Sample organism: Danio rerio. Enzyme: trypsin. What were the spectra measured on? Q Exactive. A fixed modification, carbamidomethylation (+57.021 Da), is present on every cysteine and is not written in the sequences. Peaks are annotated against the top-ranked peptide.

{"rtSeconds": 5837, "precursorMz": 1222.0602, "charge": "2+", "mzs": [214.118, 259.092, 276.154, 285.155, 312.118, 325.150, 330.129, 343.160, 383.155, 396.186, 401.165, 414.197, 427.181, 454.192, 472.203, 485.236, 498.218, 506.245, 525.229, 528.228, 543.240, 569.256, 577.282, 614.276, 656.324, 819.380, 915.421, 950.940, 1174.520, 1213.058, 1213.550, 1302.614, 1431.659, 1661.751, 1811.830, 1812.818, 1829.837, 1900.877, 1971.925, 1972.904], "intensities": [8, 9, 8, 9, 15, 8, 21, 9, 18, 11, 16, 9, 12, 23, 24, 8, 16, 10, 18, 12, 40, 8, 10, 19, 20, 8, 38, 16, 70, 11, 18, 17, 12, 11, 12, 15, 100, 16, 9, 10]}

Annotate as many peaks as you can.
int AAA at 214.118 | b2 at 259.092 | y2 at 276.154 | int AAAA at 285.155 | b3-H2O at 312.118 | b3 at 330.129 | int EAAA at 343.160 | b4-H2O at 383.155 | b4 at 401.165 | b5-H2O at 454.192 | b5 at 472.203 | y4 at 506.245 | b6-H2O at 525.229 | int PATEE at 528.228 | b6 at 543.240 | y5 at 577.282 | b7 at 614.276 | int PATEEK at 656.324 | y8 at 819.380 | y17++ at 915.421 | y18++ at 950.940 | y11 at 1174.520 | precursor-H2O++ at 1213.058 | precursor-NH3++ at 1213.550 | y12 at 1302.614 | y13 at 1431.659 | y15 at 1661.751 | y17-H2O at 1811.830 | y17-NH3 at 1812.818 | y17 at 1829.837 | y18 at 1900.877 | y19 at 1971.925

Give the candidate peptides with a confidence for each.
EEAAAAAPATEEKPEENGAATEEK - high, 99%

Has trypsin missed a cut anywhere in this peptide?
None.